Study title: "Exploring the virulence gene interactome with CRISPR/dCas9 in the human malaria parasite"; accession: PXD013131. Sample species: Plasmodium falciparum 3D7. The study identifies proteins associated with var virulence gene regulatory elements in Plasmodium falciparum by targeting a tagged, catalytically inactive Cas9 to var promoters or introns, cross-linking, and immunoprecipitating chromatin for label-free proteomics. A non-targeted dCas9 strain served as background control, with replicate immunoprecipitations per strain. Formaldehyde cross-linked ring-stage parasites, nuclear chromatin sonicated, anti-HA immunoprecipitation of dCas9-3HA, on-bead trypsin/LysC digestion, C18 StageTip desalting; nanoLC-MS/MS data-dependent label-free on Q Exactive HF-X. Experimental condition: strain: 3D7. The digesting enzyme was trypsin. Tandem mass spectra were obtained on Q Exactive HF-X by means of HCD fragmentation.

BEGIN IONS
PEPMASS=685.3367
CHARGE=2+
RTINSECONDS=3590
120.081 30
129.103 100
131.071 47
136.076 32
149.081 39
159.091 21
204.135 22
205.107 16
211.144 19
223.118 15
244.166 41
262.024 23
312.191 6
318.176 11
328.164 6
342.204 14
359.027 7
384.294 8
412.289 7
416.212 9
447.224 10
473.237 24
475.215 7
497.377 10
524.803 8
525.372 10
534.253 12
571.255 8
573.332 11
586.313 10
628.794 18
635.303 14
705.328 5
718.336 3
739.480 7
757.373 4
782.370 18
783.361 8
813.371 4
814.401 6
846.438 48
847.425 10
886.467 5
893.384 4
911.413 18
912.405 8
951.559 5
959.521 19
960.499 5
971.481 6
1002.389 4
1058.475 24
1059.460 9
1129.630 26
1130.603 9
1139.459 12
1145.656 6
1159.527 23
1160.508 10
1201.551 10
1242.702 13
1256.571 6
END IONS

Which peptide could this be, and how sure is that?
LPTFEFTSENGK
Conf.: 99%

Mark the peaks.
imm F (120.081) | y1-H2O (129.103) | y2 (204.135) | b2 (211.144) | b3 (312.191) | y3 (318.176) | y4 (447.224) | y5 (534.253) | y10-H2O^2+ (571.255) | y11^2+ (628.794) | y6 (635.303) | y7 (782.370) | y8-H2O (893.384) | y8 (911.413) | y9 (1058.475) | y10 (1159.527) | y11 (1256.571)
Probably co-isolated: KLGILPYLGPDGK, charge 2, m/z 685.91; its peaks: b4 (412.289) | y4 (416.212) | y5 (473.237) | b5 (525.372) | y8 (846.438) | y9 (959.521) | y11 (1129.630)